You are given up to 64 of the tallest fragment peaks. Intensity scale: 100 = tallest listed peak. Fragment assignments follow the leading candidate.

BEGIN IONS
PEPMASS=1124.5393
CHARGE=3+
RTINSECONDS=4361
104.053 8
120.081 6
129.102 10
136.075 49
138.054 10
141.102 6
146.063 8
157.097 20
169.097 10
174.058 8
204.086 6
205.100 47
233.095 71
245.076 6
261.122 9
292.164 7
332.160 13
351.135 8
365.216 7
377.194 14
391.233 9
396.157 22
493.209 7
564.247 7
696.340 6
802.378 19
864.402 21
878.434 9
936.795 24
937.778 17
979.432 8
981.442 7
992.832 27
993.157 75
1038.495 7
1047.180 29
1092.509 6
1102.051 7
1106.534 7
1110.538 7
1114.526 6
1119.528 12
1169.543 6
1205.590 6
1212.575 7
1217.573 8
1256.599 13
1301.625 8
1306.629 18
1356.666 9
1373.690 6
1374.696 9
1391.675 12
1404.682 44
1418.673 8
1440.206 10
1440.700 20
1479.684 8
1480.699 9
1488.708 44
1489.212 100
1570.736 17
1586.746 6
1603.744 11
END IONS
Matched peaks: 377.19 -> y3 +AMR, 864.40 -> y7, 979.43 -> y8 +D, 1092.51 -> y9 +I, 1391.68 -> y12 +GNK, 696.34 -> y12++, 1603.74 -> y14 +PD, 802.38 -> y14++, 1119.53 -> y19++, 1212.58 -> y21++ +SV, 1306.63 -> y23++ +TS, 1404.68 -> y25++ +PV, 1440.21 -> y26++ +A, 1488.71 -> y27++ +P, 1047.18 -> y28+++ +Y, 233.10 -> b2 +TM, 396.16 -> b3 +Y, 493.21 -> b4 +P, 564.25 -> b5 +A, 1440.70 -> b26++, 1586.75 -> y14-NH3, 1110.54 -> y19-H2O++, 1489.21 -> b27-H2O++, 205.10 -> a2, 141.10 -> int(PA-CO), 169.10 -> int(PA), 261.12 -> int(YP), 332.16 -> int(YPA), 365.22 -> int(PAPV), 104.05 -> imm(M), 136.08 -> imm(Y)
Top hit: TMYPAPVTSSVYLSRDPDGNKIDLVC[+57.0215]DAMR (0.90)
Modified residues: carbamidomethylation on C26
Precursor error: -1.0 ppm
Backbone bonds with an ion: 14 of 29
Order not fixed by the main ion series: T1-M2, P6-V7, T8-S9, S10-V11, Y12-D16, P17-D18, G19-K21, L24-C26, A28-R30

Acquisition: organism=Homo sapiens. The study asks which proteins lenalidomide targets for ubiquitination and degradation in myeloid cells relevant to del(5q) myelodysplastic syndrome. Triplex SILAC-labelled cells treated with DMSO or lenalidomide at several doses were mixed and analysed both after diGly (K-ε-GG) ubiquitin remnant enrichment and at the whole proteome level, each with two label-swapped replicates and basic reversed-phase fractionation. The sample: extract: whole proteome; method: triplex SILAC (light/medium/heavy), basic reversed-phase fractionation, Q Exactive; silac mix: light lenalidomide 1 uM, medium lenalidomide 10 uM, heavy DMSO; fraction: 12. For digestion, trypsin was used. Acquired with HCD fragmentation.